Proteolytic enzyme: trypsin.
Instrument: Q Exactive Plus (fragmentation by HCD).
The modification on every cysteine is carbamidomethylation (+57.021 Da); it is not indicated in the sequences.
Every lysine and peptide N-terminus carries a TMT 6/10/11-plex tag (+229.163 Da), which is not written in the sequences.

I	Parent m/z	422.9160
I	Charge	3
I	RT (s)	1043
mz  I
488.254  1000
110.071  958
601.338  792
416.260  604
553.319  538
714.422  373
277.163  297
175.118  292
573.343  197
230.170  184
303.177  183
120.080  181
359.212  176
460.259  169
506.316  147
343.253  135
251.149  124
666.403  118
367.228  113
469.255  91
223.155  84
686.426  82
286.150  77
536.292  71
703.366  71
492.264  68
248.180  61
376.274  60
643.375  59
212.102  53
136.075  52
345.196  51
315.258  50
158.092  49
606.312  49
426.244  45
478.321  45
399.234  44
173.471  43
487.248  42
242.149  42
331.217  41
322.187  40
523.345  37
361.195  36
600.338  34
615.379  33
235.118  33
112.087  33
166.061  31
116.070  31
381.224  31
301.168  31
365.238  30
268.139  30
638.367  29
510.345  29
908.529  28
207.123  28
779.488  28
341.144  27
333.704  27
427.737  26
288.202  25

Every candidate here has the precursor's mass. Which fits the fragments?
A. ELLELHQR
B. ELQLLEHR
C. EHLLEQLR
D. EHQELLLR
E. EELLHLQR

Answer: E
Number of matched b and y ions: 7 for A, 3 for B, 6 for C, 4 for D and 14 for E.

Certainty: 0.99
Assigned peaks: 110.07 (Imm-H), 112.09 (Imm-R-17), 158.09 (y1-17), 175.12 (y1), 223.16 (int. LH-28), 230.17 (cleaved tag), 242.15 (int. LQ), 251.15 (int. LH), 277.16 (y4(2+)), 286.15 (y2-17), 303.18 (y2), 331.22 (a1), 333.70 (y5(2+)), 359.21 (b1), 399.23 (y3-17), 416.26 (y3), 426.24 (b5(2+)), 460.26 (a2), 488.25 (b2), 536.29 (y4-17), 553.32 (y4), 573.34 (a3), 601.34 (b3), 666.40 (y5), 686.43 (a4), 714.42 (b4), 779.49 (y6), 908.53 (y7)